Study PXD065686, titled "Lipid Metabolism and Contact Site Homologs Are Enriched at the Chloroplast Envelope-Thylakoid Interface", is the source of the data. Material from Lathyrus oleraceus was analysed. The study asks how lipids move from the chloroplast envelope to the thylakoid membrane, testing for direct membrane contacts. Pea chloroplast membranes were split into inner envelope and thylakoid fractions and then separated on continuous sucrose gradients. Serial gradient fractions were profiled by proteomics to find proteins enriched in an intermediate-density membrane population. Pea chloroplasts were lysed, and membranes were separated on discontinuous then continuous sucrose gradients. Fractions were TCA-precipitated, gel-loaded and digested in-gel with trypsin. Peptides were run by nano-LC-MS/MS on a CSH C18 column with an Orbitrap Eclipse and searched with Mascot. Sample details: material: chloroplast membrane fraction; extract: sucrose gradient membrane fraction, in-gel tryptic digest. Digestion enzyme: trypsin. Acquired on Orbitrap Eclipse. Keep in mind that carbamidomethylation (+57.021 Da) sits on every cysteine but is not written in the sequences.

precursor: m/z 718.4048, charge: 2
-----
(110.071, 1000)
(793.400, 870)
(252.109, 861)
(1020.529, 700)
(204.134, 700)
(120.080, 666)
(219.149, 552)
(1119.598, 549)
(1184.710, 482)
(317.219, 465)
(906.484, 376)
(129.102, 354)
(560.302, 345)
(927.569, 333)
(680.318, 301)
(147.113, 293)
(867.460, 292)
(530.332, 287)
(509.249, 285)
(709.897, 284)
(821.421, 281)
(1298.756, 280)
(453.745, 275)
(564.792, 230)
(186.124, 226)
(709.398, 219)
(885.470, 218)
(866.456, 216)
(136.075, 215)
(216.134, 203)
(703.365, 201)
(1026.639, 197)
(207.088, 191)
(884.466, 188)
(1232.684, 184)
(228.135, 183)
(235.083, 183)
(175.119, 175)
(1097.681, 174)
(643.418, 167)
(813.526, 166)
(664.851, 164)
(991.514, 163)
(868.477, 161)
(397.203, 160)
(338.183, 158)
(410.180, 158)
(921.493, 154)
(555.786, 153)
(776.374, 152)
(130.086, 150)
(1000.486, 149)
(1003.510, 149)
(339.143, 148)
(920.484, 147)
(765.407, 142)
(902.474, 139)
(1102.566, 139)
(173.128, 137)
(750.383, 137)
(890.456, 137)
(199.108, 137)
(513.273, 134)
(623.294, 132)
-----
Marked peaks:
mz,ion
110.071,Imm-H
129.102,y1-H2O+
130.086,y1-NH3+
147.113,y1+
186.124,y2-H2O+
204.134,y2+
228.135,IN internal
235.083,b2-NH3+
252.109,b2+
317.219,y3+
339.143,b3+
397.203,b8++
410.180,b4+
453.745,b9++
509.249,b5+
530.332,y5+
560.302,b11++
623.294,b6+
643.418,y6+
680.318,b7+
709.398,p-H2O++
709.897,p-NH3++
765.407,a8+
776.374,b8-NH3+
793.400,b8+
813.526,y8+
906.484,b9+
927.569,y9+
1003.510,b10-NH3+
1020.529,b10+
1026.639,y10+
1097.681,y11+
1102.566,b11-NH3+
1119.598,b11+
1184.710,y12+
1232.684,b12+
1298.756,y13+
Interpretation: HNSAVNGLINVIGK
Posterior probability: 99%
Next best: none found
Mods: none
Molecular formula: C62H106N20O19
Monoisotopic mass: 1434.7943 Da
Intensity explained: 68%
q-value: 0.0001
Neutral mass: 1434.795 Da
Order not shown by the fragments: none